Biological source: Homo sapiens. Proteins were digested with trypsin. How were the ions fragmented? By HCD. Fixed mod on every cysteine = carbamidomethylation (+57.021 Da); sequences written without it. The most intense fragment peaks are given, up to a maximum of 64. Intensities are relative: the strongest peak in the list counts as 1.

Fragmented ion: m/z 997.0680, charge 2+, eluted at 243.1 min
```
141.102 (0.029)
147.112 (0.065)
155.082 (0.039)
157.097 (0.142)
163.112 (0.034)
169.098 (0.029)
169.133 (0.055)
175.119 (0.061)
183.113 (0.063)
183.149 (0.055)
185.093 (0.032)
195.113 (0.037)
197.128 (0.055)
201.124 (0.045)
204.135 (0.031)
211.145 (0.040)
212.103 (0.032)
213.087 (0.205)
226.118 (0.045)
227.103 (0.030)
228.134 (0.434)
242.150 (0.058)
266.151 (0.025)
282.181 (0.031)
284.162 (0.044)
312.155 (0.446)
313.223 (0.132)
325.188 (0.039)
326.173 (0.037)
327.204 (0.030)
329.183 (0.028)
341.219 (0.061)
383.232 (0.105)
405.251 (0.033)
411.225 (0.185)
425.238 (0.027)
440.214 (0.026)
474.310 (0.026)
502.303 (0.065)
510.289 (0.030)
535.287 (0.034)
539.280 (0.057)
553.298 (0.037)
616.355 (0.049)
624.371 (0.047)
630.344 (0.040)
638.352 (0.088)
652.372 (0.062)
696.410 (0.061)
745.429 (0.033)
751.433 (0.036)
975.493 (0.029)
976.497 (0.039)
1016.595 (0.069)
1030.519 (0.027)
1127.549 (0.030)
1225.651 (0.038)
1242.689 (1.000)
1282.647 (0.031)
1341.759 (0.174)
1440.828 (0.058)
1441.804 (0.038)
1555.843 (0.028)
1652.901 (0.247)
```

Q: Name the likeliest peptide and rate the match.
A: VGALPDVVPEGTLLNMVLR - secure

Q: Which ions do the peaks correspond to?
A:
* 1242.689 = y11
* 312.155 = internal-PDV
* 228.134 = b3
* 1652.901 = y15
* 213.087 = internal-PD
* 411.225 = internal-PDVV
* 1341.759 = y12
* 157.097 = b2
* 313.223 = a4
* 1016.595 = y9
* 652.372 = b7
* 341.219 = b4
* 175.119 = y1
* 1440.828 = y13
* 242.150 = internal-GAL
* 183.149 = internal-LP-28
* 169.133 = internal-VP-28
* 197.128 = internal-VP
* 624.371 = a7
* 211.145 = internal-LP
* 1225.651 = y11-17
* 326.173 = internal-LPD
* 553.298 = b6
* 751.433 = b8
* 535.287 = b6-18
* 745.429 = y6
* 185.093 = internal-PD-28
* 282.181 = internal-ALP
* 227.103 = internal-PE
* 1555.843 = y14
* 425.238 = internal-LPDV

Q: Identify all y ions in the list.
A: y1, y6, y9, y11, y12, y13, y14 and y15.

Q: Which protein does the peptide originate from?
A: Rap guanine nucleotide exchange factor 3 (RAPGEF3, O95398), residues 28 to 46.